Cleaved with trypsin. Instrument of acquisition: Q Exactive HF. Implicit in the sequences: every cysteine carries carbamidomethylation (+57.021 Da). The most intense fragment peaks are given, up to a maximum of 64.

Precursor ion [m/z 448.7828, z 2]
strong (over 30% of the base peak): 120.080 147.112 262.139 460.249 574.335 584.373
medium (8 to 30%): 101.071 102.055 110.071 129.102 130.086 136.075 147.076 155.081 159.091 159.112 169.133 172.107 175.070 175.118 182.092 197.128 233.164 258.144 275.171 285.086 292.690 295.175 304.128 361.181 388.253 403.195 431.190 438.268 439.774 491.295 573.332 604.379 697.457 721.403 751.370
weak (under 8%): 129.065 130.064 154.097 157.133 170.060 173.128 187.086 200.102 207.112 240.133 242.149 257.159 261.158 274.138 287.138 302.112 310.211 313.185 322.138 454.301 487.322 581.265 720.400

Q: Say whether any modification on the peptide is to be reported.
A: No.

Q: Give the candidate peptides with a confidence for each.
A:
#1 QALPVLQK (secure)

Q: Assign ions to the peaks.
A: 147.11 [y(1)], 584.37 [y(5)], 129.10 [y(1)-H2O], 292.69 [y(5) 2+], 130.09 [y(1)-NH3], 388.25 [y(3)], 439.77 [parent-H2O 2+], 491.30 [b(5)-H2O], 101.07 [a(1)], 182.09 [b(2)-H2O], 258.14 [y(2)-NH3], 295.18 [b(3)-H2O], 172.11 [a(2)], 275.17 [y(2)], 438.27 [internal PVLQ], 697.46 [y(6)], 604.38 [b(6)-H2O], 200.10 [b(2)], 257.16 [y(2)-H2O], 487.32 [y(4)], 313.19 [b(3)], 310.21 [internal LPV]

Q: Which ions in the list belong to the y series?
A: y1, y2, y3, y4, y5 and y6.

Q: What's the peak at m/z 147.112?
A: The m/z 147.112 peak is y(1), meaning the last residue (K), charge 1+.

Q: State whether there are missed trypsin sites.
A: None.

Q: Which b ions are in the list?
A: b2 and b3.